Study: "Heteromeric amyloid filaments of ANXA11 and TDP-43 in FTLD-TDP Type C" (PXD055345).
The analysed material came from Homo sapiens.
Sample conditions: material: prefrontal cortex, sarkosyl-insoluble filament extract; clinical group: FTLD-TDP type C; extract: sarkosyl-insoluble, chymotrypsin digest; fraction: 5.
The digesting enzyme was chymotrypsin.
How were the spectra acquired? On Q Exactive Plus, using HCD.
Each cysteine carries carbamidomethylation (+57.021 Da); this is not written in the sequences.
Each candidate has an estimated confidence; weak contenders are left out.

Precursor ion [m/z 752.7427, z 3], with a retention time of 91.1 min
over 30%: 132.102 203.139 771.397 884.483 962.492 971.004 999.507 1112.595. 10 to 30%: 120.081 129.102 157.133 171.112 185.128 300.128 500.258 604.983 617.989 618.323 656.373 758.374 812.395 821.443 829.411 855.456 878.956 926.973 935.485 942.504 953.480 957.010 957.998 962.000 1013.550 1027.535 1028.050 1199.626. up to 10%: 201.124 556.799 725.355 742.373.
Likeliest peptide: AVERSLDLDISKTNVNGGAIAL, probability 0.99
Precursor error: -2.6 ppm | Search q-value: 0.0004 | Protein's organism: Homo sapiens | Measured neutral mass: 2255.206 Da
Ions assigned: 132.102 y1 | 203.139 y2 | 171.112 b2 | 656.373 b6 | 771.397 b7 | 884.483 b8 | 999.507 b9 | 500.258 b9++ | 1112.595 b10 | 556.799 b10++ | 1199.626 b11 | 821.443 b15++ | 935.485 b18++ | 971.004 b19++ | 185.128 y2-H2O | 926.973 b18-NH3++ | 962.000 b19-H2O++ | 962.492 b19-NH3++ | 201.124 internal SL | 300.128 internal NGGA